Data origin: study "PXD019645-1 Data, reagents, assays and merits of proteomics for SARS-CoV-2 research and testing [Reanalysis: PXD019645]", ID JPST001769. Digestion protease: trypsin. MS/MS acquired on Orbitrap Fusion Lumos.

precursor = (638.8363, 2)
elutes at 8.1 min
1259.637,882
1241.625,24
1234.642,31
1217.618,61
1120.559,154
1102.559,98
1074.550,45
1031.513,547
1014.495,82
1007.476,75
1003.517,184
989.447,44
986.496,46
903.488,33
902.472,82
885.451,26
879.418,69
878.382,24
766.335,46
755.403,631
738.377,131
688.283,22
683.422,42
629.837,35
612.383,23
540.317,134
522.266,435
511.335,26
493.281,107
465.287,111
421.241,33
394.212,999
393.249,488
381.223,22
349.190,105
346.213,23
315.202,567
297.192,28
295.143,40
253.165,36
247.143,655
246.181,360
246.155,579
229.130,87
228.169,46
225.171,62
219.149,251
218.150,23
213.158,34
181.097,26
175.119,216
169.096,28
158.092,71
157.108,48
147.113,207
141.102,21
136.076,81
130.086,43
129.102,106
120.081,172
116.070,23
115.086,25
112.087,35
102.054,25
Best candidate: RLQIEDFEAR
Confidence in the match: high, 99%
Chemical formula: C55H89N17O18
Monoisotopic mass: 1275.6571 Da
Error: +0.7 ppm
Matched intensity: 40%
Bonds covered: 8 of 9
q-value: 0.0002
Matched peaks: 175.119 is y1, 246.155 is y2, 522.266 is y4, 766.335 is y6, 879.418 is y7, 1007.476 is y8, 1120.559 is y9, 511.335 is b4, 755.403 is b6, 902.472 is b7, 1031.513 is b8, 1102.559 is b9, 157.108 is y1-H2O, 158.092 is y1-NH3, 229.130 is y2-NH3, 253.165 is b2-NH3, 381.223 is b3-NH3, 738.377 is b6-NH3, 885.451 is b7-NH3, 1014.495 is b8-NH3, 1003.517 is a8, 1074.550 is a9, 102.054 is Imm-E, 112.087 is Imm-R-NH3, 120.081 is Imm-F